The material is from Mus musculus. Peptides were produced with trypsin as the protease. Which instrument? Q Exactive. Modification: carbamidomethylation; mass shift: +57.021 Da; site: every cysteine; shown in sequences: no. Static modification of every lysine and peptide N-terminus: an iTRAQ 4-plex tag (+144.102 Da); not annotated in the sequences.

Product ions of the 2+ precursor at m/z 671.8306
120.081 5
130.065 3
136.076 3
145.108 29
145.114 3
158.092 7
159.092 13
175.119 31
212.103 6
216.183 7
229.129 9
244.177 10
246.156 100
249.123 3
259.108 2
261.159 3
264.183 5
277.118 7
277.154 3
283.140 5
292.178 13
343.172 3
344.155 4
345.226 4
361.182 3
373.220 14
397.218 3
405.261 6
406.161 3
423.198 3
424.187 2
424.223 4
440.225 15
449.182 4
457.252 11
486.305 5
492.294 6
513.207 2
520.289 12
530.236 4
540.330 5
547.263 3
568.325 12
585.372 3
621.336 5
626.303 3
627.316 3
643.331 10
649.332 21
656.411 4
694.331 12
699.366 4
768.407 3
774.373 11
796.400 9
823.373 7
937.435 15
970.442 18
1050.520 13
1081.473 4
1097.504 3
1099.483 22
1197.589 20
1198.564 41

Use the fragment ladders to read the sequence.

Neutral mass 1341.647 Da (precursor m/z 671.8306, 2+).

Here is the y series, read from the C-terminus and starting from water plus a proton (19.018):
y1 175.119: +156.101 = R
y2 246.156: +71.037 = A
y3 361.182: +115.026 = D
y4 547.263: +186.081 = W
y5 694.331: +147.068 = F
y6 823.373: +129.042 = E
y7 970.442: +147.069 = F
y8 1099.483: +129.041 = E
Last y ion to MH+: 243.17 = V with the terminal +144.10

b series, read from the N-terminus, starting from a proton (1.007):
b1 244.177: +243.170 = V with the terminal +144.10
b2 373.220: +129.043 = E
b3 520.289: +147.069 = F
b4 649.332: +129.043 = E
b5 796.400: +147.068 = F
b7 1097.504: +301.104 = a gap, perhaps D + W
From the final b ion to the whole peptide (MH+ minus water): 227.14 = a gap, perhaps A + R, or L/I + N, or Q + V

Result: VEFEFWDAR, 1341.648 Da (calculated).

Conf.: near certain
Labelled peaks: 175.119 = y1; 246.156 = y2; 361.182 = y3; 547.263 = y4; 694.331 = y5; 823.373 = y6; 970.442 = y7; 1099.483 = y8; 244.177 = b1; 373.220 = b2; 520.289 = b3; 649.332 = b4; 796.400 = b5; 1097.504 = b7; 158.092 = y1-NH3; 229.129 = y2-NH3; 343.172 = y3-H2O; 344.155 = y3-NH3; 530.236 = y4-NH3; 1081.473 = y8-H2O; 216.183 = a1; 345.226 = a2; 492.294 = a3; 621.336 = a4; 768.407 = a5; 249.123 = internal EF-CO; 259.108 = internal EF-H2O; 277.118 = internal EF; 406.161 = internal EFE; 424.187 = internal FEF; 449.182 = internal FWD; 120.081 = imm F; 159.092 = imm W; 145.108 = tag ion